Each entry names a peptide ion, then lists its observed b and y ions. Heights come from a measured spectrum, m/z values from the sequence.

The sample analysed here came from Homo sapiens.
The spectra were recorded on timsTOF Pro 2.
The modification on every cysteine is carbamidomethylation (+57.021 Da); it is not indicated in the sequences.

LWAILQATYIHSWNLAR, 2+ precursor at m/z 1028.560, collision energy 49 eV
```
300.171   67 "b2"
371.208   93 "b3"
484.292   72 "b4"
725.434   33 "b6"
746.394   26 "y6"
796.472   77 "b7"
883.453   24 "y7"
996.537   100 "y8"
1159.601   42 "y9"
1260.648   98 "y10"
```

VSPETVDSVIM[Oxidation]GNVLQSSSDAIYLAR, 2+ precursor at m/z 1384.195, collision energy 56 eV
```
522.303   86 "y4"
613.319   63 "b6"
706.425   67 "y6"
728.346   10 "b7"
815.378   80 "b8"
821.452   100 "y7"
1323.690   12 "y12"
1444.699   10 "b14"
```

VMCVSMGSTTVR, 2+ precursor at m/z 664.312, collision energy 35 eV
```
391.147   73 "b3"
476.283   34 "y4"
490.215   52 "b4"
563.315   57 "y5"
577.247   42 "b5"
620.336   21 "y6"
751.377   15 "y7"
765.309   21 "b7"
838.409   100 "y8"
937.477   23 "y9"
1097.508   45 "y10"
1228.548   11 "y11"
```